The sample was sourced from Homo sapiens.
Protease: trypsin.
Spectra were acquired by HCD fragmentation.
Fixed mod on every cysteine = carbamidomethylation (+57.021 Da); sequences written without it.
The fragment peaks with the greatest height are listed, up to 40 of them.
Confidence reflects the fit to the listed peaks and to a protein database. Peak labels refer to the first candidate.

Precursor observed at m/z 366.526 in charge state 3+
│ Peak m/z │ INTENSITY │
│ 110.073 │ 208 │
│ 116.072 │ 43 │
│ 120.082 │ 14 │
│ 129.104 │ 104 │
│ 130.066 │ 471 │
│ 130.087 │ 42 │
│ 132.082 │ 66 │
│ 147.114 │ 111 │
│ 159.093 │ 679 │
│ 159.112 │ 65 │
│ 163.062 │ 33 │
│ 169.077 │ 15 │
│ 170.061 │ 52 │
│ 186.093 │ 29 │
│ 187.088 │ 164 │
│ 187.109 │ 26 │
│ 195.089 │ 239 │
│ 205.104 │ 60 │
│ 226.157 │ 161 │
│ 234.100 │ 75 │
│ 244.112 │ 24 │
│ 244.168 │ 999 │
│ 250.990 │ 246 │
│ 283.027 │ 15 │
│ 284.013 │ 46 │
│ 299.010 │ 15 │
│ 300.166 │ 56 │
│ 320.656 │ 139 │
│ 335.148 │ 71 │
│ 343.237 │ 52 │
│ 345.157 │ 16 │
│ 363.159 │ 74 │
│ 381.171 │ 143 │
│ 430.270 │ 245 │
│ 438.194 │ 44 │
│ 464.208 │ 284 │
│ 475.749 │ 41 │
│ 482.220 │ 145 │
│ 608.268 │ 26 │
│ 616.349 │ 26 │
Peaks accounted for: 110.073: immonium H, 129.104: y1-H2O, 130.087: y1-NH3, 147.114: y1, 159.093: immonium W, 159.112: int(SV-CO), 187.109: int(SV), 195.089: b2, 226.157: y2-H2O, 244.112: int(GW), 244.168: y2, 300.166: y5-NH3 2+, 343.237: y3, 345.157: int(GWT), 363.159: b3-H2O, 381.171: b3, 430.270: y4, 464.208: b4-H2O, 482.220: b4, 616.349: y5
Top candidate: HGWTWSVPK (0.99)
Molecular formula: C53H72N14O12
Theoretical neutral mass: 1096.5454 Da
Backbone bonds with an ion: 7 of 8
Protein match: StAR-related lipid transfer protein 13 (STARD13, Q9Y3M8)
Residues: 637-645
Taxon: Homo sapiens
Observed mass: 1096.556 Da
Order not shown by the fragments: H1-G2